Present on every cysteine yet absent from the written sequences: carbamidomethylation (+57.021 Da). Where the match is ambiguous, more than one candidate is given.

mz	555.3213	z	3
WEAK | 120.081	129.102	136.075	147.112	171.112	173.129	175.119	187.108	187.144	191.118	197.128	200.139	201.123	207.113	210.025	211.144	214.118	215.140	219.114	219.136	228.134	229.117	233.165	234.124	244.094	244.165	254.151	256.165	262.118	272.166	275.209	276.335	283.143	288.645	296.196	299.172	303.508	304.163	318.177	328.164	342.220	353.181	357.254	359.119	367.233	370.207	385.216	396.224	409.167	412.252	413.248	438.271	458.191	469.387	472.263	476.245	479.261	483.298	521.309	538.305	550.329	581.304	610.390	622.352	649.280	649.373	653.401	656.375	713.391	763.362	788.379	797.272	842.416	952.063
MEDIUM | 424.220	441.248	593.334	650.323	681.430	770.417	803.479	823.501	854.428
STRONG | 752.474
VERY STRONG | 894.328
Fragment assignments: y1 +K (147.112); y2 +P (244.165); y3 +L (357.254); y8 (656.375); y9 +G (713.391); y10 +G (770.417); b6 (610.390); b7 +A (681.430); b8 +A (752.474); b9 +A (823.501); b9^2+ (412.252); y1-18 (129.102); int AAA (214.118); int LAA (256.165); int GGAL (299.172)
Peptide call: KPSLLAAAAAGGGGGGALPK, secure, 99%
Molecular formula: C73H126N22O22 | Precursor mass error: +0.2 ppm | Share of listed intensity explained: 29% | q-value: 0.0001 | Source protein: S1 motif domain-containing protein (CHLRE_10g428750v5, A0A2K3D9Q2) | Position in protein: 834-853 | Species: Chlamydomonas reinhardtii | Precursor neutral mass: 1662.942 Da | Order not shown by the fragments: K1-A6, G13-A17

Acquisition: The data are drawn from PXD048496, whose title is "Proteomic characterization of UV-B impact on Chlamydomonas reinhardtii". Species: Chlamydomonas reinhardtii. The sample: material: cells, membrane-enriched pellet; treatment: control (UV-B blocked); time: 16 h; medium: High Salt Medium. Digestion protease: trypsin. MS used: Q Exactive HF.